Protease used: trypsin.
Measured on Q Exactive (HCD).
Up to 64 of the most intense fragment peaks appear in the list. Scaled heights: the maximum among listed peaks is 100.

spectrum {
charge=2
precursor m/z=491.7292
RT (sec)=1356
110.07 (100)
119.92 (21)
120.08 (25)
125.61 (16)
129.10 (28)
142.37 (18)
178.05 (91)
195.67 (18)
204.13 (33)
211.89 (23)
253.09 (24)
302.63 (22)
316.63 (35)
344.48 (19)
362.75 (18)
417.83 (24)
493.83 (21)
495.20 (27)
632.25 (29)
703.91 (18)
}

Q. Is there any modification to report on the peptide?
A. No, nothing to report.

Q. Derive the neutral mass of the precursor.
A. From (m/z − 1.00728) × 2 we get 981.444 Da.

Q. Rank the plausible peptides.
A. HDNQHFGK
Confidence in the match: probable
Other candidates: -

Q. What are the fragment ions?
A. y2 (204.13); b2 (253.09); b4 (495.20); b5 (632.25); b5²⁺ (316.63); y1-H2O (129.10); immonium H (110.07); immonium F (120.08)

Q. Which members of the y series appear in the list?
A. y2.

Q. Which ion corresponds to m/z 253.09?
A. That's b2 at m/z 253.09, in other words the first 2 residues (HD), charge 1+.

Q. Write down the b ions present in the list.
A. b2, b4 and b5.

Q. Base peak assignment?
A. The ion immonium H gives the peak at m/z 110.07; it corresponds to the immonium ion of histidine.